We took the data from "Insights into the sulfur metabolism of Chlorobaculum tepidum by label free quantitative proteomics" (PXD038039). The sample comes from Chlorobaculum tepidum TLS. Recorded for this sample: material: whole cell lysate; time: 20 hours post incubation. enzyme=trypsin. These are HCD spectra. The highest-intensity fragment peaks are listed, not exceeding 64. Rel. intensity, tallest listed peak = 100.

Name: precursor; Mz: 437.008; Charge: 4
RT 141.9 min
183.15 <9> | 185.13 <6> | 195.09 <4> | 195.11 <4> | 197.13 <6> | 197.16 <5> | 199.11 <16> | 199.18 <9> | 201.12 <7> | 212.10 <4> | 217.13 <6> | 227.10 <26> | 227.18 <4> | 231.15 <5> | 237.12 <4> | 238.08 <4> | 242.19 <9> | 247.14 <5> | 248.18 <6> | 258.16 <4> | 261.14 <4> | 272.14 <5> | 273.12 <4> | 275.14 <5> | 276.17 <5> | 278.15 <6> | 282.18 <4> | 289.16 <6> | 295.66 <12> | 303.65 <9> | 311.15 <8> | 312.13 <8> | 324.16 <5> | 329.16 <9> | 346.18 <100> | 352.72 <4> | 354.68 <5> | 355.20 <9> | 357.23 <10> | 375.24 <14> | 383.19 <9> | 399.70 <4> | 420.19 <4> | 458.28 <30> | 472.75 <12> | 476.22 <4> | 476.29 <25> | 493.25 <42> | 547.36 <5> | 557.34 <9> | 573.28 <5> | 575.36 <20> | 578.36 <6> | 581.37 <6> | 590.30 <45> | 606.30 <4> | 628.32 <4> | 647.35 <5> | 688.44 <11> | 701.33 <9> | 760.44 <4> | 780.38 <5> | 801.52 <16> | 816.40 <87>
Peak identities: {"289.16": "y2 +NR", "346.18": "y3 +G", "493.25": "y4 +F", "590.30": "y5 +P", "295.66": "y5 2+", "816.40": "y7 +PE", "472.75": "y8 2+ +K", "276.17": "b2 +KF", "375.24": "b3 +V", "476.29": "b4 +T", "575.36": "b5 +V", "688.44": "b6 +L", "801.52": "b7 +L", "578.36": "b10 2+ +KPE", "272.14": "y2-NH3", "329.16": "y3-NH3", "476.22": "y4-NH3", "573.28": "y5-NH3", "701.33": "y6-H2O", "399.70": "y7-H2O 2+", "258.16": "b2-H2O", "357.23": "b3-H2O", "458.28": "b4-H2O", "557.34": "b5-H2O", "248.18": "a2", "547.36": "a5", "199.11": "int PE-CO", "199.18": "int LL-CO", "201.12": "int VT", "227.10": "int PE", "227.18": "int LL", "242.19": "int LK", "247.14": "int FV", "324.16": "int PEP", "355.20": "int KPE"}
Best candidate: KFVTVLLKPEPFGNR (prob. 99%)
Modifications: none
Elemental formula: C83H133N21O20
Theoretical neutral mass: 1744.0036 Da
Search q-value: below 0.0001
Protein match: UDP-N-acetylglucosamine 2-epimerase, putative (CT2095, Q8KAR1)
Taxon: Chlorobaculum tepidum
Precursor neutral mass: 1744.003 Da
Residues whose order the peaks leave open: K1-F2, P9-E10, N14-R15